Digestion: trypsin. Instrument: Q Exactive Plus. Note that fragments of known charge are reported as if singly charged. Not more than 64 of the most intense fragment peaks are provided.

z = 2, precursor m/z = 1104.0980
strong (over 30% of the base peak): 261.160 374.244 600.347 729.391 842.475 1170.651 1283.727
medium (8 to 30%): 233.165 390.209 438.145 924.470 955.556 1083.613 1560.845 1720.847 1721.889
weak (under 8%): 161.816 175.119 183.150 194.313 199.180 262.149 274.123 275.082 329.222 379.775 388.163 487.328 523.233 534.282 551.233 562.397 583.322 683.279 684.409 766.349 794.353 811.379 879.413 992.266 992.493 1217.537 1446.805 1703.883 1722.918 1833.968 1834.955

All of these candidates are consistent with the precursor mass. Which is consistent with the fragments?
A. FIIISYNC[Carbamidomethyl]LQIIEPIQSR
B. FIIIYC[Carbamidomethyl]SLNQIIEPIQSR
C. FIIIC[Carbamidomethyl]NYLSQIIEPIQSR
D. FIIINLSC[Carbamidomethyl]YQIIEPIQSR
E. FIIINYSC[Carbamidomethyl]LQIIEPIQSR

Candidate C: FIIIC[Carbamidomethyl]NYLSQIIEPIQSR.

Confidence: 99%
Fragment assignments: y1 (175.12), a2 (233.17), b2 (261.16), y2 (262.15), int(IC[Carbamidomethyl]) (274.12), int(C[Carbamidomethyl]N) (275.08), b3 (374.24), int(IC[Carbamidomethyl]N) (388.16), y3 (390.21), int(C[Carbamidomethyl]NY) (438.15), b4 (487.33), y5-NH3 (583.32), y5 (600.35), y6 (729.39), y7 (842.48), b7 (924.47), y8 (955.56), y9 (1083.61), y10 (1170.65), y11 (1283.73), y12 (1446.81), y13 (1560.85), y14 (1720.85), y15 (1833.97)